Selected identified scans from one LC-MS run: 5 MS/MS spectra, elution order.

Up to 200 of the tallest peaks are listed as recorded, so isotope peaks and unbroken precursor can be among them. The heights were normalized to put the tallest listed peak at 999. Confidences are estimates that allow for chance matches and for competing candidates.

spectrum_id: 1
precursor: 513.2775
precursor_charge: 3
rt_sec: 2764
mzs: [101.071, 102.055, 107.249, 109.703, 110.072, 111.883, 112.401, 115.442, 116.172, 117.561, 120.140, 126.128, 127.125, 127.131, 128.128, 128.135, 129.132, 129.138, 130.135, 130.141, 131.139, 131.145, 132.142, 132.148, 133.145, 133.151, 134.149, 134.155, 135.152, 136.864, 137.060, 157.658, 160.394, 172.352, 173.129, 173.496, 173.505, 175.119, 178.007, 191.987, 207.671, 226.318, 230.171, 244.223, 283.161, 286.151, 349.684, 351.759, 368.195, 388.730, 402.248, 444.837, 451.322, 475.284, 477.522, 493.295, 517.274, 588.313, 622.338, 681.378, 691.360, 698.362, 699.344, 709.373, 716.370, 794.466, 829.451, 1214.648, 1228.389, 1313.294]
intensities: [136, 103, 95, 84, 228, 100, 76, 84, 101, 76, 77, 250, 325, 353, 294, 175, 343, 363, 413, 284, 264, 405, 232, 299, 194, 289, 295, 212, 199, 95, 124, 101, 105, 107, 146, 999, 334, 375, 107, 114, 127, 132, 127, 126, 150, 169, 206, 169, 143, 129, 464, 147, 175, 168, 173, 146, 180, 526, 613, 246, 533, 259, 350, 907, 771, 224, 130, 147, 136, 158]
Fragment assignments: y1 = 175.119; y3 = 402.248; y4 = 517.274; y5 = 588.313; y6 = 716.370; y7 = 829.451; b2 = 493.295; b3 = 622.338; b4 = 709.373; y2-NH3 = 286.151; y6-NH3 = 699.344; b2-H2O = 475.284; b4-H2O = 691.360; a4 = 681.378; Imm-Q = 101.071; Imm-E = 102.055; reporter ion = 126.128; reporter ion = 127.125; reporter ion = 127.131; reporter ion = 128.128; reporter ion = 128.135; reporter ion = 129.132; reporter ion = 129.138; reporter ion = 130.135; reporter ion = 130.141; reporter ion = 131.139; reporter ion = 131.145; reporter ion = 132.142; reporter ion = 132.148; reporter ion = 133.145; reporter ion = 133.151; reporter ion = 134.149; reporter ion = 134.155; reporter ion = 135.152
Peptide matches:
- [+304.2071]-STESLQAN[+0.9840]VQR (confidence 99%)

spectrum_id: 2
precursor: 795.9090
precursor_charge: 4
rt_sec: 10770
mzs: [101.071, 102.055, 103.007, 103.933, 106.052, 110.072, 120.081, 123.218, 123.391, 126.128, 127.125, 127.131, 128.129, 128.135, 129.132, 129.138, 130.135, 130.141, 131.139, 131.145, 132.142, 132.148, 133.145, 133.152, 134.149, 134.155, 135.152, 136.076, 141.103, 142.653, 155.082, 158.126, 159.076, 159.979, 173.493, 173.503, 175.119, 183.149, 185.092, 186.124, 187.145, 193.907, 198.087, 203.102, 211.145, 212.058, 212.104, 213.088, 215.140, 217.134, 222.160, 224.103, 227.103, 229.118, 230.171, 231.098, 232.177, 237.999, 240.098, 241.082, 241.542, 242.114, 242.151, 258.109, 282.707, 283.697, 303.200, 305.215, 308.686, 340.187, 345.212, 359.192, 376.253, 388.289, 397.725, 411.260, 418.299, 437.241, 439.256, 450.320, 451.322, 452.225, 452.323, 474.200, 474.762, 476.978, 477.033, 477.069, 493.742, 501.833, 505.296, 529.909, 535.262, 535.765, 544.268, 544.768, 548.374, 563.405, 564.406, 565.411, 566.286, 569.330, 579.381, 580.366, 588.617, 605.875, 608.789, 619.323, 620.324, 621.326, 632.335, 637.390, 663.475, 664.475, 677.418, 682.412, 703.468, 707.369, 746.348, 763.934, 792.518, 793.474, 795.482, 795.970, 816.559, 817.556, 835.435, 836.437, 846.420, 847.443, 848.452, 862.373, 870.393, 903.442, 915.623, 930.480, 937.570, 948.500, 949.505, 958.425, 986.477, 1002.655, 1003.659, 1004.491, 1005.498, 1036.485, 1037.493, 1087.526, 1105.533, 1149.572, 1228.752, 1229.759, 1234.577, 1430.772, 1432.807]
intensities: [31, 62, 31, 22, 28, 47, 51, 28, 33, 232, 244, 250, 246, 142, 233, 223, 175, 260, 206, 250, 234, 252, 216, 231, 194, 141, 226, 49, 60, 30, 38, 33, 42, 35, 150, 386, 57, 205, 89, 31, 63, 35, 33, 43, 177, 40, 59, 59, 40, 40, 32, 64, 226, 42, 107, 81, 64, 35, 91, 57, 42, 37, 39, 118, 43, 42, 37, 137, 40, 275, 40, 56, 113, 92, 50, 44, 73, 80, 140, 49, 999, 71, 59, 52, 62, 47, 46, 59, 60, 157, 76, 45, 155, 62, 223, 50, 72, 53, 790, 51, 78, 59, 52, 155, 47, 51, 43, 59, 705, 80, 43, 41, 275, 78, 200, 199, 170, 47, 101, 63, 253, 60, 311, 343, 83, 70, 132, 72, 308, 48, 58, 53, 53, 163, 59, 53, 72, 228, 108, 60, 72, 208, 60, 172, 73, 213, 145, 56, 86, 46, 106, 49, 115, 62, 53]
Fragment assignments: y1 = 451.322; y2 = 564.406; y2++ = 282.707; y3 = 663.475; y4 = 792.518; y6 = 1002.655; y6++ = 501.833; y8 = 1228.752; b1 = 376.253; b2 = 505.296; b3 = 620.324; b5 = 846.420; b6 = 903.442; b7 = 1004.491; b8 = 1105.533; b9 = 1234.577; y8-H2O++ = 605.875; b7-H2O = 986.477; b8-H2O = 1087.526; internal-EPL = 340.187; internal-PEPL = 437.241; internal-PLEV = 439.256; internal-PEPLE = 566.286; Imm-Q = 101.071; Imm-E = 102.055; whole tag = 305.215; reporter ion = 126.128; reporter ion = 127.125; reporter ion = 127.131; reporter ion = 128.129; reporter ion = 128.135; reporter ion = 129.132; reporter ion = 129.138; reporter ion = 130.135; reporter ion = 130.141; reporter ion = 131.139; reporter ion = 131.145; reporter ion = 132.142; reporter ion = 132.148; reporter ion = 133.145; reporter ion = 133.152; reporter ion = 134.149; reporter ion = 134.155; reporter ion = 135.152; y1 isotope = 452.323; y2 isotope = 565.411; b3 isotope = 621.326; y3 isotope = 664.475; y6 isotope = 1003.659; b7 isotope = 1005.498; y8 isotope = 1229.759
Peptide matches:
- [+304.2071]-AEDPEGTTEQETGGSSAPEPLEVIK[+304.2071] selected as M+1 (confidence 99%)

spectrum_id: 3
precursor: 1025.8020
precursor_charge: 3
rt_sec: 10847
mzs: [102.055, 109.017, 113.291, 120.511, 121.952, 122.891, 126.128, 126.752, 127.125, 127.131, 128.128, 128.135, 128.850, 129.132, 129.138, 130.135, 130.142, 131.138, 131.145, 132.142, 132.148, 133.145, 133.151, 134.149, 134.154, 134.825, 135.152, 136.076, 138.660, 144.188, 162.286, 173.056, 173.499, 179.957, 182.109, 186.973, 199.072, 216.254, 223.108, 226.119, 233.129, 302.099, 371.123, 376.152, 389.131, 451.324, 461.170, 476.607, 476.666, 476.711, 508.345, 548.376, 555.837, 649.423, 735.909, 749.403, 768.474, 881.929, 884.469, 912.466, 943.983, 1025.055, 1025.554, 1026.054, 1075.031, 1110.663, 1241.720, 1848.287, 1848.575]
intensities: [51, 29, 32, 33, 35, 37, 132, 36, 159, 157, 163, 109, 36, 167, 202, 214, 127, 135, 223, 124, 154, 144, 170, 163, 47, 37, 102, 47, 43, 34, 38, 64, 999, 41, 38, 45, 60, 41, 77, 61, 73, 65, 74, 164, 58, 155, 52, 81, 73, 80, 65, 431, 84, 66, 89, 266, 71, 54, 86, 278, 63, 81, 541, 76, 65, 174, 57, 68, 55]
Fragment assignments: y1 = 451.324; y2 = 548.376; y3 = 649.423; y7 = 1110.663; y7++ = 555.837; y10++ = 735.909; y14++ = 943.983; y16++ = 1075.031; b2 = 173.056; b3 = 302.099; b4 = 389.131; y4-H2O = 768.474; b4-H2O = 371.123; internal-YDP = 376.152; Imm-E = 102.055; Imm-Y = 136.076; reporter ion = 126.128; reporter ion = 127.125; reporter ion = 127.131; reporter ion = 128.128; reporter ion = 128.135; reporter ion = 129.132; reporter ion = 129.138; reporter ion = 130.135; reporter ion = 130.142; reporter ion = 131.138; reporter ion = 131.145; reporter ion = 132.142; reporter ion = 132.148; reporter ion = 133.145; reporter ion = 133.151; reporter ion = 134.149; reporter ion = 134.154; reporter ion = 135.152
Peptide matches:
- DGESYDPYDFSEAETQMPQVHTPK[+304.2071] (confidence 90%)

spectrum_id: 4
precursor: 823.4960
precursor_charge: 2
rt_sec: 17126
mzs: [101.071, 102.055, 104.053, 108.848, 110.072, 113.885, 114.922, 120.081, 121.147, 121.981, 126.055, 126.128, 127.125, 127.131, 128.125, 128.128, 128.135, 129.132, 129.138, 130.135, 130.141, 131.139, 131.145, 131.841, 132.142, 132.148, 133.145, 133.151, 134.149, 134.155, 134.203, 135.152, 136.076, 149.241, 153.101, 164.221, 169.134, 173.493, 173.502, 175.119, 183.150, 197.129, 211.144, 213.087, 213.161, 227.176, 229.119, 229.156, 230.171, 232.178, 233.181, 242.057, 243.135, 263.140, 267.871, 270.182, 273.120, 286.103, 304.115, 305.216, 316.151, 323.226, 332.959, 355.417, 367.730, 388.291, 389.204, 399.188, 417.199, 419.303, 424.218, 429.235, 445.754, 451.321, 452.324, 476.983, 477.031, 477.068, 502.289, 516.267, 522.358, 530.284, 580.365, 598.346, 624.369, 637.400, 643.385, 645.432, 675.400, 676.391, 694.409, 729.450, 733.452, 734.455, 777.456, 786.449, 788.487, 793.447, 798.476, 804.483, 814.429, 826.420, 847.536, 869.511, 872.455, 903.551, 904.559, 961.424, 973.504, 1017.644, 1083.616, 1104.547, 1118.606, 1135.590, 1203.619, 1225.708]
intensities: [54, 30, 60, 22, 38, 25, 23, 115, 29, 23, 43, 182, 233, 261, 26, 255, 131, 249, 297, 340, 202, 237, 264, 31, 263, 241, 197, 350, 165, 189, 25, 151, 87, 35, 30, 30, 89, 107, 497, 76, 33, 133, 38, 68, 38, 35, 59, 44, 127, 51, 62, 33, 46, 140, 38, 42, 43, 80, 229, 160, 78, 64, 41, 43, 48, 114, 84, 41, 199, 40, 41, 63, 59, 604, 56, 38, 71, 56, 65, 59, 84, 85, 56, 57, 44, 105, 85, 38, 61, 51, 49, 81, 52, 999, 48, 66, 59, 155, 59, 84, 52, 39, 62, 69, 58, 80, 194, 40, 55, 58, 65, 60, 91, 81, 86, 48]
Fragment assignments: y1 = 451.321; y2 = 637.400; y3 = 734.455; y4 = 847.536; y5 = 904.559; y6 = 1017.644; b3 = 304.115; b4 = 417.199; b5 = 530.284; b3-H2O = 286.103; b4-H2O = 399.188; a4 = 389.204; a5 = 502.289; internal-VLG = 270.182; internal-SDL = 316.151; internal-SDLI = 429.235; whole tag = 305.216; reporter ion = 126.128; reporter ion = 127.125; reporter ion = 127.131; reporter ion = 128.125; reporter ion = 128.128; reporter ion = 128.135; reporter ion = 129.132; reporter ion = 129.138; reporter ion = 130.135; reporter ion = 130.141; reporter ion = 131.139; reporter ion = 131.145; reporter ion = 132.142; reporter ion = 132.148; reporter ion = 133.145; reporter ion = 133.151; reporter ion = 134.149; reporter ion = 134.155; reporter ion = 135.152; y1 isotope = 452.324
Peptide matches:
- TSDLIVLGLPWK[+304.2071] (confidence 99%)

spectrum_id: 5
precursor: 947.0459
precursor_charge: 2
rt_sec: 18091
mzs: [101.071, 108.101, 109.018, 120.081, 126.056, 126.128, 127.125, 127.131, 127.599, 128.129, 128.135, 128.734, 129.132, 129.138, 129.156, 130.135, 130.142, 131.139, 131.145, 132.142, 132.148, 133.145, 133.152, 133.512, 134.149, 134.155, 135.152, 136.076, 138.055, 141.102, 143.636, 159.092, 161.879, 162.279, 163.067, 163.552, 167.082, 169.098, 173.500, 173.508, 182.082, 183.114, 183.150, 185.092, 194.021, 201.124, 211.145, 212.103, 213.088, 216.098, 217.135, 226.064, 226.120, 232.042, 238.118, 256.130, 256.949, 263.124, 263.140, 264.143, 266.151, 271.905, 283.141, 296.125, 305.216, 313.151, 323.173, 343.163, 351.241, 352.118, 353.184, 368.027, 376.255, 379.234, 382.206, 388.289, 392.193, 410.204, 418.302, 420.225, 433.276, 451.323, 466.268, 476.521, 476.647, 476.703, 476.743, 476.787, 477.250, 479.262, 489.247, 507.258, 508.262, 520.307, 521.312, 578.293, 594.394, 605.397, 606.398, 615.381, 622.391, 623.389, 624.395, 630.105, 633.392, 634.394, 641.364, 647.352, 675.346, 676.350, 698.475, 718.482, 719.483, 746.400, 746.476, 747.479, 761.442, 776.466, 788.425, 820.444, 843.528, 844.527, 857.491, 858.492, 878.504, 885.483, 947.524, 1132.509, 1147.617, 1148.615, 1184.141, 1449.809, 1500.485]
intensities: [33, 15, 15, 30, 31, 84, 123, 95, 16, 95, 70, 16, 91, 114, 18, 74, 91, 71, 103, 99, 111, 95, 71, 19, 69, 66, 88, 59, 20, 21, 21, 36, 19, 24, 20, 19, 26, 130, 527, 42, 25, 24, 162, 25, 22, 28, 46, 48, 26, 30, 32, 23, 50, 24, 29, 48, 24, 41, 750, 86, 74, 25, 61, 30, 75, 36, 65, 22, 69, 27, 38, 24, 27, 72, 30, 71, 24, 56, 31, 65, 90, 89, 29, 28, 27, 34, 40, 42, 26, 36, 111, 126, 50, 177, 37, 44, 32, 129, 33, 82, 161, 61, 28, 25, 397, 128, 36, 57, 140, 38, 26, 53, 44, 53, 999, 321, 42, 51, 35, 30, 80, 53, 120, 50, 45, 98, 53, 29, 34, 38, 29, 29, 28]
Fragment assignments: y2 = 263.140; y6 = 641.364; y11 = 1147.617; b1 = 433.276; b2 = 520.307; b3 = 633.392; b4 = 746.476; b5 = 843.528; b3-H2O = 615.381; a3 = 605.397; a4 = 718.482; internal-SPA-H2O = 238.118; internal-SPA = 256.130; internal-PAP = 266.151; internal-PQS = 313.151; internal-PPQ = 323.173; internal-SPAP = 353.184; internal-PAPI = 379.234; internal-PPQS = 410.204; internal-PPPQ = 420.225; internal-PPPQS = 507.258; internal-PPQSPA = 578.293; Imm-Q = 101.071; Imm-F = 120.081; whole tag = 305.216; reporter ion = 126.128; reporter ion = 127.125; reporter ion = 127.131; reporter ion = 128.129; reporter ion = 128.135; reporter ion = 129.132; reporter ion = 129.138; reporter ion = 130.135; reporter ion = 130.142; reporter ion = 131.139; reporter ion = 131.145; reporter ion = 132.142; reporter ion = 132.148; reporter ion = 133.145; reporter ion = 133.152; reporter ion = 134.149; reporter ion = 134.155; reporter ion = 135.152; y2 isotope = 264.143; internal-PPPQS isotope = 508.262; b2 isotope = 521.312; a3 isotope = 606.398; b3 isotope = 634.394; a4 isotope = 719.483; b4 isotope = 747.479; b5 isotope = 844.527; y11 isotope = 1148.615
Peptide matches:
- [+304.2071]-QSILPPPQSPAPIPF (confidence 95%)

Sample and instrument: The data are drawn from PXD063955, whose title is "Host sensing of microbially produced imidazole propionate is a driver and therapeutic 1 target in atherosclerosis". The sample was sourced from Mus musculus. Cleavage enzyme: trypsin. Instrument = Orbitrap Fusion; fragmentation = HCD.